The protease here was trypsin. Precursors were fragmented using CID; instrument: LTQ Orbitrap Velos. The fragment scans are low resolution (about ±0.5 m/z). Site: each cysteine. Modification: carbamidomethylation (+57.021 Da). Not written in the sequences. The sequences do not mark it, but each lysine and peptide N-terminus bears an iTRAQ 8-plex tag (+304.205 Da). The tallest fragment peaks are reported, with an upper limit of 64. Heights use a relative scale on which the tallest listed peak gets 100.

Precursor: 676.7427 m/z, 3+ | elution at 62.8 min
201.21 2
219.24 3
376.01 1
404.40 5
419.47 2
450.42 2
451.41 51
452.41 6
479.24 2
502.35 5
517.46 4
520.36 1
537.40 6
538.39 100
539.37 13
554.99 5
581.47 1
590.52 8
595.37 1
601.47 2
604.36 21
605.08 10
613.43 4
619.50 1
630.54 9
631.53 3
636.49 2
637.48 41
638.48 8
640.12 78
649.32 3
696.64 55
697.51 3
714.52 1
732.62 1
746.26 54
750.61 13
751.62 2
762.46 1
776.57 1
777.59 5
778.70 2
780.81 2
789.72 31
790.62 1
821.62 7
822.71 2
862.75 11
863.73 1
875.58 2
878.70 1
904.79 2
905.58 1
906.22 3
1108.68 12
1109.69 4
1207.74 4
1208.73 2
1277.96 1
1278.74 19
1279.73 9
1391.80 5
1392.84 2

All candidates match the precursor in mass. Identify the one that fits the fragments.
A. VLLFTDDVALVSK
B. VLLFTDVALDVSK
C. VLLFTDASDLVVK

Answer: A, VLLFTDDVALVSK. Matched b and y ion counts: 15 for A, 9 for B and 8 for C.

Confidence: near certain
Fragment matches:
m/z 404.40: b(1)
m/z 451.41: y(1)
m/z 452.41: y(1) M+1
m/z 517.46: b(2)
m/z 538.39: y(2)
m/z 539.37: y(2) M+1
m/z 554.99: b(7) 2+
m/z 604.36: b(8) 2+
m/z 630.54: b(3)
m/z 631.53: b(3) M+1
m/z 637.48: y(3)
m/z 638.48: y(3) M+1
m/z 640.12: b(9) 2+
m/z 696.64: b(10) 2+
m/z 746.26: b(11) 2+
m/z 750.61: y(4)
m/z 751.62: y(4) M+1
m/z 777.59: b(4)
m/z 778.70: b(4) M+1
m/z 789.72: b(12) 2+
m/z 821.62: y(5)
m/z 822.71: y(5) M+1
m/z 1108.68: b(7)
m/z 1109.69: b(7) M+1
m/z 1207.74: b(8)
m/z 1208.73: b(8) M+1
m/z 1278.74: b(9)
m/z 1279.73: b(9) M+1
m/z 1391.80: b(10)
m/z 1392.84: b(10) M+1